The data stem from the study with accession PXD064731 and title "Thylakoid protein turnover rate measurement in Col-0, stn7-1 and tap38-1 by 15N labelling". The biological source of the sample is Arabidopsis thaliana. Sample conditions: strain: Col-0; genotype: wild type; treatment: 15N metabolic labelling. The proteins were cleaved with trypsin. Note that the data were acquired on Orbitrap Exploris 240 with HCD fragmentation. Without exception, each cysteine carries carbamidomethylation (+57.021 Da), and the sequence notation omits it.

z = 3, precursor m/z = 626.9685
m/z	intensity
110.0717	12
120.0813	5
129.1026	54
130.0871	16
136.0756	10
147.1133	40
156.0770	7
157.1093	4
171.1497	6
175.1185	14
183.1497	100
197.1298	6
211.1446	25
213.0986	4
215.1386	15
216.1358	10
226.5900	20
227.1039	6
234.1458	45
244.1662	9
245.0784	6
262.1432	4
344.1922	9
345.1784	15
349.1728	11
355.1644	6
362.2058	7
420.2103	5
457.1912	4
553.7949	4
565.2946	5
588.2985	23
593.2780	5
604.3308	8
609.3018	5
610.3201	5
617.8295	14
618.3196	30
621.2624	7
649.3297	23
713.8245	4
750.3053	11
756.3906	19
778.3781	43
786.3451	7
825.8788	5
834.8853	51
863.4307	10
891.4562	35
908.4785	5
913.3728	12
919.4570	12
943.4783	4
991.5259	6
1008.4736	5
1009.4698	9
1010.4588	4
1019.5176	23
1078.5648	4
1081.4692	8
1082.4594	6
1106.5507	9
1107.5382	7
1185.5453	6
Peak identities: 147.11 (y1), 262.14 (y2), 349.17 (y3), 420.21 (y4), 588.30 (y6), 756.39 (y8), 919.46 (y9), 1185.55 (y11), 593.28 (y11^2), 786.35 (y14^2), 834.89 (y15^2), 211.14 (b2), 565.29 (b5), 129.10 (y1-H2O), 130.09 (y1-NH3), 825.88 (y15-H2O^2), 183.15 (a2), 355.16 (int PEQ), 621.26 (int PEQEH), 750.31 (int PEQEHE), 110.07 (H immonium), 136.08 (Y immonium)
Suggested sequence: PLPEQEHEYPAPAASDK
Match confidence: 0.99
Mods: none
Elemental formula: C83H123N21O29
Matched intensity: 48%
Bonds covered: 11 of 16
Observed mass: 1877.884 Da
Order taken from the database: P1-L2, E4-Q5, H7-E8, P10-A11, P12-A13